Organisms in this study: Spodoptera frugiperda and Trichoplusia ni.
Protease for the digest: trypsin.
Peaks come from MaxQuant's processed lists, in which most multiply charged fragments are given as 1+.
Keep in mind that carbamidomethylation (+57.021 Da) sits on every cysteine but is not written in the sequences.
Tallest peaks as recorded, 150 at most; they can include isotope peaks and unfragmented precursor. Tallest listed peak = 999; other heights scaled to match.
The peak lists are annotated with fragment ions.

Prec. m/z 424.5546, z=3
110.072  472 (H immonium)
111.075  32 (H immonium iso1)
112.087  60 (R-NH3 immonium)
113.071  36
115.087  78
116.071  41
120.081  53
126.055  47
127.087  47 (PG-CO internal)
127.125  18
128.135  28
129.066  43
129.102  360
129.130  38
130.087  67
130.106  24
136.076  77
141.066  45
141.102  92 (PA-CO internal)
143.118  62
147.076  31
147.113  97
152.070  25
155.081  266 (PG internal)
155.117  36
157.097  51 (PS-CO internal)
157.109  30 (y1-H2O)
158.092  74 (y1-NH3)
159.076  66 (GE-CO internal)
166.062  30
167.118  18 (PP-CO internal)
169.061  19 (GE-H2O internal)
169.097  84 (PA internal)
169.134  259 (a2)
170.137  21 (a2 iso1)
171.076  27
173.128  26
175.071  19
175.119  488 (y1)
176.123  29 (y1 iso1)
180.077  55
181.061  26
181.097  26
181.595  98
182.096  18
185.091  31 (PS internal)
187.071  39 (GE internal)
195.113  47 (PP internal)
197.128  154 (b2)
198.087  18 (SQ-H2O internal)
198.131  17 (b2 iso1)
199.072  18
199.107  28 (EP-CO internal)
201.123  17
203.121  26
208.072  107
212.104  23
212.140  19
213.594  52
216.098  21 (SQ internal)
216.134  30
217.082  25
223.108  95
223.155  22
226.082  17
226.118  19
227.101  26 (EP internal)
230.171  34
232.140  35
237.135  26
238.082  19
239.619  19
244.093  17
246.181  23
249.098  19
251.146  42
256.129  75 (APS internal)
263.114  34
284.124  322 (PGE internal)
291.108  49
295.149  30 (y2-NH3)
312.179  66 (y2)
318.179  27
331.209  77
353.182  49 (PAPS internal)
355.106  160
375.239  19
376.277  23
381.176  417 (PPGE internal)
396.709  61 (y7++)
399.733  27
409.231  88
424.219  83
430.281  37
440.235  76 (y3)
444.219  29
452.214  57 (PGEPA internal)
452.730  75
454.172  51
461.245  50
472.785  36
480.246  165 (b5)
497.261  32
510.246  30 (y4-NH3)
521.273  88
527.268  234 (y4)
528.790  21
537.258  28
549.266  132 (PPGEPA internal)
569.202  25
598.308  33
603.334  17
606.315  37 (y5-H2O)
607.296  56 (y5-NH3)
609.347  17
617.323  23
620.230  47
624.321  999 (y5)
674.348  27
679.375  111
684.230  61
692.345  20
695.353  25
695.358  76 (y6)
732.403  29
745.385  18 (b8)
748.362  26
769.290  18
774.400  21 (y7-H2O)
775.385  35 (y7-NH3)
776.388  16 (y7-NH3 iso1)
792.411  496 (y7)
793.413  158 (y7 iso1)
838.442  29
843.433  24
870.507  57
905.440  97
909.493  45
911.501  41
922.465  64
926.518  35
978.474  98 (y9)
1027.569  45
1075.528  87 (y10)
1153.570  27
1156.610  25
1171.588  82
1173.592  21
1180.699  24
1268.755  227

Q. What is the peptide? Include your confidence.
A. VPPGEPAPSQHR
Reliability: 0.99

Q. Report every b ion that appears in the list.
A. b2, b5 and b8.

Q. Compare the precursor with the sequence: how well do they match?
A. Calculated m/z 424.5546 implies an error of +0.1 ppm.

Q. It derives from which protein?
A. Protein mahjong (LOC118278579, A0A9R0E6Q5, Spodoptera frugiperda), residues 954 to 965 (other genes whose proteins hold it: 1).